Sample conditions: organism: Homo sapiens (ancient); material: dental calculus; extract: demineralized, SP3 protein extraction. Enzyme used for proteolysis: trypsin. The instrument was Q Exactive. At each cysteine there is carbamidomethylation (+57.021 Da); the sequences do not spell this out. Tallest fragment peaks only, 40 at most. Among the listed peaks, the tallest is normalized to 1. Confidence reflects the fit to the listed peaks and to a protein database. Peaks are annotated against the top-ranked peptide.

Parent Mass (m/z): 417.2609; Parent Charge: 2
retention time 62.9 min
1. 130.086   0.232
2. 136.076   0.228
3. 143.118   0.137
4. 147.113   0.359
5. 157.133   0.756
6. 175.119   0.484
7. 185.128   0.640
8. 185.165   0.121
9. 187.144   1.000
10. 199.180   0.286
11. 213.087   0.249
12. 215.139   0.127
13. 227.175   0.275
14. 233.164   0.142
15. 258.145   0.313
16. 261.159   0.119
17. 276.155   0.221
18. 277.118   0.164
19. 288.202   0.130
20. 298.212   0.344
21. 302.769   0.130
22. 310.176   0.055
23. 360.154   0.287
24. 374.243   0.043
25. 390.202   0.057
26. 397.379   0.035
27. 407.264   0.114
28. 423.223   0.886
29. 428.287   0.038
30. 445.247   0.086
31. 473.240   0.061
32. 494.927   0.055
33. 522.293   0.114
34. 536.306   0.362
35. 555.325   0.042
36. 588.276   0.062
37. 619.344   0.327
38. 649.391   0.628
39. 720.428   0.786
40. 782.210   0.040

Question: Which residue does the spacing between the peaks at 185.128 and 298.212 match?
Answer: Peak-to-peak difference 113.084; matches leucine or isoleucine (L/I), residue mass 113.084.

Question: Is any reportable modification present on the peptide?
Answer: None to report.

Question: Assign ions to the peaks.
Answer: {"147.113": "y1 +K", "276.155": "y2 +E", "423.223": "y3 +F", "536.306": "y4 +I", "649.391": "y5 +L", "185.128": "b2 +AL", "298.212": "b3 +L", "130.086": "y1-NH3", "258.145": "y2-H2O", "157.133": "a2", "199.180": "int LL-CO", "227.175": "int LL", "233.164": "int IF-CO", "261.159": "int IF", "277.118": "int FE", "374.243": "int LIF", "390.202": "int IFE"}

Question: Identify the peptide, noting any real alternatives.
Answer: ALLIFEK [98%]

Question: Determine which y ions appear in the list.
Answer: y1, y2, y3, y4 and y5.